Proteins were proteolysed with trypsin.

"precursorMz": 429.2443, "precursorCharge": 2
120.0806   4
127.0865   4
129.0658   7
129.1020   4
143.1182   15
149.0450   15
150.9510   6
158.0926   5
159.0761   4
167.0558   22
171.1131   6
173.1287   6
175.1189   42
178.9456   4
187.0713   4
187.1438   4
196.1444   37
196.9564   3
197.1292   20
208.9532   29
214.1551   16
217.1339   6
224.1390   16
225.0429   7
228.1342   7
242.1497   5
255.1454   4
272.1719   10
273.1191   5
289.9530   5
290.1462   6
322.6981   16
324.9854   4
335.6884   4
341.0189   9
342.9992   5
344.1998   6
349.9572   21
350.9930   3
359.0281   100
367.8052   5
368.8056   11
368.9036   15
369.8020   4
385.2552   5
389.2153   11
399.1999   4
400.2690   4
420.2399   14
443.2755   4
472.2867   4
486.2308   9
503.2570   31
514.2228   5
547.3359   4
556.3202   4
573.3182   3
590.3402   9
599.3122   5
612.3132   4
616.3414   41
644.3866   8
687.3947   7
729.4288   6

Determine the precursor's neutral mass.
First m/z − 1.00728, then × 2: 856.474 Da.

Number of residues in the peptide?
Residues: 7.

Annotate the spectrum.
- y1+, 175.1189
- y2+, 290.1462
- y3+, 389.2153
- y4+, 503.2570
- y5+, 616.3414
- y6+, 729.4288
- b2+, 242.1497
- y1-NH3+, 158.0926
- y2-NH3+, 273.1191
- y4-NH3+, 486.2308
- y5-NH3+, 599.3122
- b2-H2O+, 224.1390
- a2+, 214.1551
- p-H2O++, 420.2399

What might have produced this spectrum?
{"QLLNVDR": "99%"}

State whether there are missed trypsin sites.
No site was missed.

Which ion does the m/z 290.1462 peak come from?
It is y2+ at m/z 290.1462: the last 2 residues (DR), charge 1+.

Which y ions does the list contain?
y1, y2, y3, y4, y5 and y6.

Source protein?
Uncharacterized protein (PTSG_09541, F2ULA7, Salpingoeca rosetta), residues 458 to 464.